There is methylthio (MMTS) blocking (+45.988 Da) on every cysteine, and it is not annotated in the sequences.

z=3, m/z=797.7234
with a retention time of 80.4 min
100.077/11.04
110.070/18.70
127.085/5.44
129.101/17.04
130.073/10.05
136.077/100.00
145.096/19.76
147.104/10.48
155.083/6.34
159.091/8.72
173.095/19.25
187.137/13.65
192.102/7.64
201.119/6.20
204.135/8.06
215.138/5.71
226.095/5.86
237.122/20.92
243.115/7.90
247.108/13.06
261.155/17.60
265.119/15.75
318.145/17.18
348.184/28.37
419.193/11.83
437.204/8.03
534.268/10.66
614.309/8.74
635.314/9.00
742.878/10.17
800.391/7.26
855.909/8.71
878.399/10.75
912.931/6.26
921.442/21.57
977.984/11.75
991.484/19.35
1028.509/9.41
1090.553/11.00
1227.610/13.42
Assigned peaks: 136.077 imm Y, 348.184 y4, 921.442 y17²⁺, 237.122 TY-CO internal, 145.096 a2, 991.484 y9, 110.070 imm H, 261.155 y3, 318.145 b3-H2O, 129.101 y1-H2O, 265.119 TY internal, 1227.610 y11, 247.108 TY-H2O internal, 419.193 b4-H2O, 977.984 y18²⁺, 1090.553 y10, 878.399 y8, 534.268 y5, 742.878 y14²⁺, 1028.509 y19²⁺, 635.314 y6, 614.309 y11²⁺, 159.091 imm W, 855.909 y16-NH3²⁺, 204.135 y2, 437.204 b4, 800.391 y15²⁺, 155.083 b2-H2O, 912.931 y17-NH3²⁺, 215.138 TL internal
Peptide: ATYTLNQDGTVHVLNETWSGGK, probability 0.99
PTMs: none; Molecular formula: C104H159N29O36; Theoretical neutral mass: 2390.1503 Da; Explained intensity: 83%; Observed mass: 2390.148 Da; Order taken from the database: A1-Y3, N6-Q7, G9-V11, N15-E16, G21-K22

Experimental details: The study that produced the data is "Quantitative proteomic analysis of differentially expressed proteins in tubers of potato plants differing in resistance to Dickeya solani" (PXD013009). The sample derives from Solanum tuberosum. Sample details: material: tuber tissue. Enzymatic digestion was performed using trypsin. The mass spectrometer was Q Exactive.